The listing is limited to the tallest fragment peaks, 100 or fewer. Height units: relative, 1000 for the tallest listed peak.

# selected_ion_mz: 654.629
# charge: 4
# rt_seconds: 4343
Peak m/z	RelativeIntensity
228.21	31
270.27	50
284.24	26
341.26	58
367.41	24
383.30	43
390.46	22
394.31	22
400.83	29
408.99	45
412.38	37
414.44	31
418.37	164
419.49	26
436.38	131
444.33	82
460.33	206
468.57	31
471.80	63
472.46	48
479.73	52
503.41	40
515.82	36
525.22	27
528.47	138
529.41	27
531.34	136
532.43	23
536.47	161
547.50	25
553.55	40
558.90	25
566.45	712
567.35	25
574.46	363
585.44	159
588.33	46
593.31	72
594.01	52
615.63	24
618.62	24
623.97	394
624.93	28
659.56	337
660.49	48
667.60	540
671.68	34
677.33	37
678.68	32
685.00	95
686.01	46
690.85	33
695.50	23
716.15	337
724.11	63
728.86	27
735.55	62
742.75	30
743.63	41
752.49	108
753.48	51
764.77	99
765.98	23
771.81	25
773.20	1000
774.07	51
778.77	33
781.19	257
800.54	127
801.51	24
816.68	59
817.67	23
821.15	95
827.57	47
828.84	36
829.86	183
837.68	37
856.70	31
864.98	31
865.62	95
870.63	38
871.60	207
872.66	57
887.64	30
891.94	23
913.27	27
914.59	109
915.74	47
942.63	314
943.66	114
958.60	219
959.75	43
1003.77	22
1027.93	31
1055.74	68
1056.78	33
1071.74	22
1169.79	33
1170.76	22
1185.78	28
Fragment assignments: no ion series assigned
First choice: no peptide assigned
Measured neutral mass: 2614.487 Da

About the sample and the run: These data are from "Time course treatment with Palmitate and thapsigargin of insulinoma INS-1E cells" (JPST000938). Source species: Rattus rattus. The sample: material: INS-1E insulinoma cells; strain: INS-1E. The peptides come from proteins digested with trypsin. The spectra come from LTQ Orbitrap Velos, and fragmentation was by CID. Low-resolution MS/MS; allow 0.5 m/z on fragment masses.